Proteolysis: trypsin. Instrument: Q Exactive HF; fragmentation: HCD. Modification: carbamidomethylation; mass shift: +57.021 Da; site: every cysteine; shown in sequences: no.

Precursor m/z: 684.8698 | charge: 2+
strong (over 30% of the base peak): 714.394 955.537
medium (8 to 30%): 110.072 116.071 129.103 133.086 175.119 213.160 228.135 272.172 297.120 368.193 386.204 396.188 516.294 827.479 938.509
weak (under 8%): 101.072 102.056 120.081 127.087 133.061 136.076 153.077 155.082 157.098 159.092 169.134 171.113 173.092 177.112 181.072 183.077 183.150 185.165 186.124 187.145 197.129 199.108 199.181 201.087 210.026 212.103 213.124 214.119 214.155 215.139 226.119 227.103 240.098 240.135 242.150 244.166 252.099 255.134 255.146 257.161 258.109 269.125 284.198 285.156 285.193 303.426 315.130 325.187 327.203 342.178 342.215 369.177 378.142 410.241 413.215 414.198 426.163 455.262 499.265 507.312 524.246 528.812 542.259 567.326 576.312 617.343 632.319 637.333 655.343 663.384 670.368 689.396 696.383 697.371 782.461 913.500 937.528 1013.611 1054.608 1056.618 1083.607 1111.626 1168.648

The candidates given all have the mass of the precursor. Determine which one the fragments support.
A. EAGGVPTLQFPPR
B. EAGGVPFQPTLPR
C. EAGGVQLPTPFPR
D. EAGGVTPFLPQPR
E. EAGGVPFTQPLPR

EAGGVQLPTPFPR, listed as C. Ion types: b and y; matched: 11 for A, 10 for B, 16 for C, 10 for D and 10 for E.

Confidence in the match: 99%
Annotation: imm Q at 101.072; a1 at 102.056; imm F at 120.081; internal-GV-CO at 129.103; internal-GV at 157.098; internal-PT-CO at 171.113; a2 at 173.092; y1 at 175.119; b2-H2O at 183.077; internal-PT at 199.108; b2 at 201.087; internal-GGV at 214.119; internal-QL-CO at 214.155; internal-VQ at 228.135; b3-H2O at 240.098; internal-QL at 242.150; y2-NH3 at 255.146; b3 at 258.109; y2 at 272.172; internal-GVQ at 285.156; b4-H2O at 297.120; b4 at 315.130; internal-GGVQ at 342.178; a5 at 386.204; b5-H2O at 396.188; b5 at 414.198; y4-NH3 at 499.265; y4 at 516.294; b6-H2O at 524.246; b6 at 542.259; y11-NH3++ at 576.312; y5 at 617.343; b7-H2O at 637.333; b7 at 655.343; y6-H2O at 696.383; y6-NH3 at 697.371; y6 at 714.394; y7 at 827.479; y8-H2O at 937.528; y8-NH3 at 938.509; y8 at 955.537; y9 at 1054.608; y10 at 1111.626; y11 at 1168.648